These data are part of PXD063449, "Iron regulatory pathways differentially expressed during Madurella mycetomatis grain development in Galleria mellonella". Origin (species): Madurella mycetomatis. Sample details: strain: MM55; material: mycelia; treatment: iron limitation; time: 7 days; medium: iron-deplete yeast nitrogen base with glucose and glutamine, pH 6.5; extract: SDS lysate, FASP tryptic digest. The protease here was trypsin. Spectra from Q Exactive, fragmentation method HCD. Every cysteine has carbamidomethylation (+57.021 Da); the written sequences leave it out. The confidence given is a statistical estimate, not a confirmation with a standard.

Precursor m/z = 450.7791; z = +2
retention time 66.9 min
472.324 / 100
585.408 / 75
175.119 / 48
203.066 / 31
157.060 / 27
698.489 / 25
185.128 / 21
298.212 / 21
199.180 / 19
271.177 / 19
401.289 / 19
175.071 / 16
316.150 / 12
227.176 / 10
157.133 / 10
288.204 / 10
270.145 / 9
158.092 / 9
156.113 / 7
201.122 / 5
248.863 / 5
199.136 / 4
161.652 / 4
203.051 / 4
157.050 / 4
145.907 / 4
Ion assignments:
157.133  int(LA-28)
158.092  y1-17
175.071  a2
175.119  y1
185.128  int(LA)
199.180  int(LL-28)
203.066  b2
227.176  int(LL)
271.177  y2-17
288.204  y2
298.212  int(LLA)
316.150  b3
401.289  y3
472.324  y4
585.408  y5
698.489  y6
ID: SDLLALLR - firm, 99%
Mods: none
Theoretical neutral mass: 899.5440 Da
Cleavages seen: 6 of 7
Protein: Phospho-2-dehydro-3-deoxyheptonate aldolase (MMYC01_200240, A0A175WHE6)
Position in protein: 319-326
Order not shown by the fragments: S1-D2